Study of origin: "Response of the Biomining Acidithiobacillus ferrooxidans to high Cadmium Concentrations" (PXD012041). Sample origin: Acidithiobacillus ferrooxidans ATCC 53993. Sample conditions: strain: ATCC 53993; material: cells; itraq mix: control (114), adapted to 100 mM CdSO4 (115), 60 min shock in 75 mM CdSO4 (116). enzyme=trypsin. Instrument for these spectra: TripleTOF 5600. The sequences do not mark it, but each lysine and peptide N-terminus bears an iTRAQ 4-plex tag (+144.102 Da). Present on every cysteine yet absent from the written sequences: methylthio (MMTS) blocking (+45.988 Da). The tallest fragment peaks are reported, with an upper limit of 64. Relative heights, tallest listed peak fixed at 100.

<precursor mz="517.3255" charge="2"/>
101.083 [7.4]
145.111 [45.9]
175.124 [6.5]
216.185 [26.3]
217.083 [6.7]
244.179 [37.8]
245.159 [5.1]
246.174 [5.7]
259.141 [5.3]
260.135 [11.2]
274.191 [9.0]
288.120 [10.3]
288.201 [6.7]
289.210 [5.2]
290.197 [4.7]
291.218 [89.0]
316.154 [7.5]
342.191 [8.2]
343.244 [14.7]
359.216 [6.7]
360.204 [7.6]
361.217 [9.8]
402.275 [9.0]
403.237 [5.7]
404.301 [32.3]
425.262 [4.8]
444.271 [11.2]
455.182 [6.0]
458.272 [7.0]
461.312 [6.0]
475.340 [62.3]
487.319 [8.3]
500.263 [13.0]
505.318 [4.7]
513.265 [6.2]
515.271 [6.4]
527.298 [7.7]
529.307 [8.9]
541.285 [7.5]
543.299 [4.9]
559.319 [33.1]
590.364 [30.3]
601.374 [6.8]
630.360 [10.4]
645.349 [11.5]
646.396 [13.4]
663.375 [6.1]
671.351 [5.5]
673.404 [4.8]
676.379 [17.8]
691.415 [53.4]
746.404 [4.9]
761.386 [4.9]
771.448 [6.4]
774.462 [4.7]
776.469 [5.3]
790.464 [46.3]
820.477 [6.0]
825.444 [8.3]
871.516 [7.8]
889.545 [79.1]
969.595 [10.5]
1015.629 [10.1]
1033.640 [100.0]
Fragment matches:
291.218,y1 +K
404.301,y2 +L
475.340,y3 +A
590.364,y4 +D
691.415,y5 +T
244.179,b1 +V
343.244,b2 +V
559.319,b4 +TD
630.360,b5 +A
274.191,y1-NH3
673.404,y5-H2O
216.185,a1
217.083,int TD
288.120,int TDA
316.154,int VTD
145.111,tag ion
ID: VVTDALK, very strong
Modifications: only the fixed ones; Mass error: -5.6 ppm; Share of listed intensity explained: 46%; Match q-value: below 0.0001; Source protein: HU family DNA-binding protein (DN052_02410, A0A2W1K655); Precursor neutral mass: 1032.636 Da; Order taken from the database: none